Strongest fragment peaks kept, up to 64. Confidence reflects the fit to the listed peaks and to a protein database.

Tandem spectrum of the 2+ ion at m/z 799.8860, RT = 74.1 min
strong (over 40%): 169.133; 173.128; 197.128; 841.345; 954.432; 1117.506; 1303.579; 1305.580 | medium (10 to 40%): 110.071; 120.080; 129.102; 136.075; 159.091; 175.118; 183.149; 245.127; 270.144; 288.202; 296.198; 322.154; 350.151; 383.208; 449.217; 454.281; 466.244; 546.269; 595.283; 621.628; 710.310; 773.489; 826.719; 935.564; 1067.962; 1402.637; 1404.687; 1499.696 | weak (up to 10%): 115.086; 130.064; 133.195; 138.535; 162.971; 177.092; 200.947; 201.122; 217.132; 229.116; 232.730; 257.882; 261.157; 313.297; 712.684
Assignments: [(175.118, "y1"), (466.244, "y4"), (595.283, "y5"), (710.310, "y6"), (841.345, "y7"), (954.432, "y8"), (1117.506, "y9"), (1303.579, "y10"), (1402.637, "y11"), (1499.696, "y12"), (197.128, "b2"), (296.198, "b3"), (245.127, "y2-NH3"), (449.217, "y4-NH3"), (169.133, "a2"), (322.154, "internal WY-CO"), (350.151, "internal WY"), (383.208, "internal PVW"), (546.269, "internal PVWY"), (120.080, "imm(F)"), (136.075, "imm(Y)"), (159.091, "imm(W)")]
Ranked matches: {"VPVWYIMDEFGSR": "near certain, 99%"}
PTMs: none
Molecular formula: C75H107N17O20S
Theoretical neutral mass: 1597.7599 Da
Precursor error: -1.5 ppm
Explained intensity: 68%
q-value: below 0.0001
Measured neutral mass: 1597.757 Da
Stretches of unproven order: F10-S12

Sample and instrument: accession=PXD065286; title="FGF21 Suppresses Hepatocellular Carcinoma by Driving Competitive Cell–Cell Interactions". Organism: Canis lupus familiaris. Conditions of this sample: strain: MDCK; material: cells; genotype: FLAG-tagged ASK1 stable expression with tetracycline-inducible Scrib shRNA; extract: biotin switch, anti-FLAG immunoprecipitation of ASK1, trypsin digest. The protease used was trypsin. The mass spectrometer used for acquisition was Q Exactive.